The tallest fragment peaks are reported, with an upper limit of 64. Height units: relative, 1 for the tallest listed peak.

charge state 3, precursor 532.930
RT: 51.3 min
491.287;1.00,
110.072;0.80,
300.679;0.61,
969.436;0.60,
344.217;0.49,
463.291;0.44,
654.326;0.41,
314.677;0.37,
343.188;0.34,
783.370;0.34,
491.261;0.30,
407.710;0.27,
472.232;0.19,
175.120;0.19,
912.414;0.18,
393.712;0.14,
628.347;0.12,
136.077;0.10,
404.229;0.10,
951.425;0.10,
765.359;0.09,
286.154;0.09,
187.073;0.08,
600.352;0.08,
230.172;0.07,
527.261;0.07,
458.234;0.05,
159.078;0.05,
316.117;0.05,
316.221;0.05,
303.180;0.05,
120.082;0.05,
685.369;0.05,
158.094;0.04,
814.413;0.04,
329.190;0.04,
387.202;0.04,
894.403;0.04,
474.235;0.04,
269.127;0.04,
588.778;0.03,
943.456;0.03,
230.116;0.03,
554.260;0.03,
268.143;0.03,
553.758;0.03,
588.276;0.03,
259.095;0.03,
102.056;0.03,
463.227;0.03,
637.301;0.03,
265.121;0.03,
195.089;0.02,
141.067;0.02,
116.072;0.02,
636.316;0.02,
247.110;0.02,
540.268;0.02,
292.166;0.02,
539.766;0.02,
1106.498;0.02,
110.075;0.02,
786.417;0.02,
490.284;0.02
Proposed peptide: [TMT6plex]-NFHGEEYSTQR
Conf.: very strong
PTMs: a TMT 6/10/11-plex tag on the N-terminus
Molecular formula: C66[13C]4H102N19[15N]O23
Intensity explained: 87%
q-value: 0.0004
From protein: Beta-lactamase domain protein (Dhaf_1187, B8G130)
Position in protein: 21-31
Organism: Desulfitobacterium hafniense
Order not fixed by the main ion series: none
Peak labels:
m/z 175.120: y1
m/z 303.180: y2
m/z 404.229: y3
m/z 491.261: y4
m/z 654.326: y5
m/z 783.370: y6
m/z 912.414: y7
m/z 969.436: y8
m/z 1106.498: y9
m/z 344.217: b1
m/z 491.287: b2
m/z 628.347: b3
m/z 314.677: b3++
m/z 685.369: b4
m/z 343.188: b4++
m/z 814.413: b5
m/z 407.710: b5++
m/z 943.456: b6
m/z 472.232: b6++
m/z 553.758: b7++
m/z 158.094: y1-NH3
m/z 286.154: y2-NH3
m/z 387.202: y3-NH3
m/z 474.235: y4-NH3
m/z 636.316: y5-H2O
m/z 637.301: y5-NH3
m/z 765.359: y6-H2O
m/z 894.403: y7-H2O
m/z 951.425: y8-H2O
m/z 463.227: b6-H2O++
m/z 588.276: b8-H2O++
m/z 316.221: a1
m/z 463.291: a2
m/z 600.352: a3
m/z 786.417: a5
m/z 159.078: GE-CO internal
m/z 187.073: GE internal
m/z 195.089: HG internal
m/z 230.116: TQ internal
m/z 259.095: EE internal
m/z 316.117: GEE internal
m/z 102.056: imm(E)
m/z 110.072: imm(H)
m/z 120.082: imm(F)
m/z 136.077: imm(Y)
m/z 230.172: cleaved tag
m/z 554.260: b7++ iso1
m/z 588.778: b8-H2O++ iso1

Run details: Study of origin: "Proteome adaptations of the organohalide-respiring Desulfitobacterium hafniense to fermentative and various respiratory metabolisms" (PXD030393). The analysed material came from Desulfitobacterium hafniense DCB-2. The sample: strain: DCB-2; material: cells; extract: OFF-Gel peptide fraction; fraction: 04. Enzyme: trypsin. Acquired on Orbitrap Fusion Lumos with HCD.